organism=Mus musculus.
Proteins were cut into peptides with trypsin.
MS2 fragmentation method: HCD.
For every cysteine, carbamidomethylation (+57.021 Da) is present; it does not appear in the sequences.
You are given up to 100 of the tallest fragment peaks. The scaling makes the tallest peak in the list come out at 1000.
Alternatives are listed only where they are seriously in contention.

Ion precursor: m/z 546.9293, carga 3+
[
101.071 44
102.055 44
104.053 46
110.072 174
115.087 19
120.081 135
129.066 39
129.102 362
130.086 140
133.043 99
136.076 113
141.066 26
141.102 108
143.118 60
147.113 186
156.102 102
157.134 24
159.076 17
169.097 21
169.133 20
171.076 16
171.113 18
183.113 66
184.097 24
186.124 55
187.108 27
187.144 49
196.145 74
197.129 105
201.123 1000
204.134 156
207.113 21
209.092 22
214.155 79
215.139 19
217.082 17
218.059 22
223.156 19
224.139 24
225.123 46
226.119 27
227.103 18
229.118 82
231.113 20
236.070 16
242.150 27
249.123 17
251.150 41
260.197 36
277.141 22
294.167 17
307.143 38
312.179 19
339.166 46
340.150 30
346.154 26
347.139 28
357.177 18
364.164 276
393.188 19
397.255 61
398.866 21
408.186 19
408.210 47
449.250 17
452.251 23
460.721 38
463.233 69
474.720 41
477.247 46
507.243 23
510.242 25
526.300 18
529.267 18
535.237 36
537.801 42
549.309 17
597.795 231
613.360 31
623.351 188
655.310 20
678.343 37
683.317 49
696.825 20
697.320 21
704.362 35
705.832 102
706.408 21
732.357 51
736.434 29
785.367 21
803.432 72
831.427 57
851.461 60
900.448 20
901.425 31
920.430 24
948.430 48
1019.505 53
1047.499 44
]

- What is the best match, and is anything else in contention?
  1. DITDHRAFGYVCGK | very high, 99%

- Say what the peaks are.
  {"110.072": "H immonium", "120.081": "F immonium", "129.102": "y1-18", "130.086": "y1-17", "133.043": "C(cam) immonium", "136.076": "Y immonium", "147.113": "y1", "186.124": "y2-18", "187.108": "y2-17", "187.144": "int IT-28", "197.129": "int IT-18", "201.123": "a2", "204.134": "y2", "215.139": "int IT", "217.082": "int TD", "218.059": "int CG", "229.118": "b2", "294.167": "int HR", "346.154": "y3-18", "347.139": "y3-17", "364.164": "y3", "463.233": "y4", "507.243": "b9^2", "510.242": "int TDHR", "529.267": "y9^2", "597.795": "y10^2", "655.310": "y11^2", "683.317": "y6", "696.825": "y12-18^2", "697.320": "y12-17^2", "705.832": "y12^2", "901.425": "y8"}
Probable co-eluting peptide: QLDLPEHLK (2+), giving b2 242.150, y2 260.197, b3 357.177, y3 397.255, y4 526.300, y5 623.351, y6 736.434, y7 851.461